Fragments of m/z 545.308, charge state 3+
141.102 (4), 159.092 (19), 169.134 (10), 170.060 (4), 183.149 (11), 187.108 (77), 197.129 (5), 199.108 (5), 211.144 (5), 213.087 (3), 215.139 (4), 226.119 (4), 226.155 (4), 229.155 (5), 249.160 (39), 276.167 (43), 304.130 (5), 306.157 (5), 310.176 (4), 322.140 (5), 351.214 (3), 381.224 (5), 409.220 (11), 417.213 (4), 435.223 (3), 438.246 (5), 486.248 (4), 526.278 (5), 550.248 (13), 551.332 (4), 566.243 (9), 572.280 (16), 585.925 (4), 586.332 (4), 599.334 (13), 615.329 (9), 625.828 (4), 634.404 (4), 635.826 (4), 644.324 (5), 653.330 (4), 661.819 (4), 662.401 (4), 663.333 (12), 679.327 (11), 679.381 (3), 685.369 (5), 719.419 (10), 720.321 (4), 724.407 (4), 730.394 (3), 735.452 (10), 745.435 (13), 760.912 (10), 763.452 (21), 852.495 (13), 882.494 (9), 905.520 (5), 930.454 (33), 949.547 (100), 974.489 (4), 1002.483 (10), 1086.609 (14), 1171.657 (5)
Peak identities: 187.108 -> y(2) +PA, 599.334 -> y(6), 852.495 -> y(8) +PR, 949.547 -> y(9) +P, 1086.609 -> y(10) +H, 679.381 -> y(13)^2 +GTI, 760.912 -> y(14)^2 +Y, 435.223 -> b(4), 685.369 -> b(6) +IH, 724.407 -> b(13)^2, 417.213 -> b(4)-H2O, 249.160 -> a(2), 197.129 -> internal TI-H2O, 199.108 -> internal PT, 215.139 -> internal TI, 304.130 -> internal YGT-H2O, 322.140 -> internal YGT, 351.214 -> internal PPR, 409.220 -> internal GTIH, 662.401 -> internal PPRPTI
Leading candidate: IYGTIHPPRPTITPA (very strong)
Modified residues: none | Calculated mass: 1632.8988 Da | Share of listed intensity explained: 47% | Protein's organism: Mus musculus | Neutral mass: 1632.902 Da | Order not shown by the fragments: G3-T4, P8-R9, P10-T13, P14-A15

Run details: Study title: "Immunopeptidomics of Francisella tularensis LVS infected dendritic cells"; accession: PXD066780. No protease digestion was performed before the peptides were measured. Spectra were acquired on Q Exactive.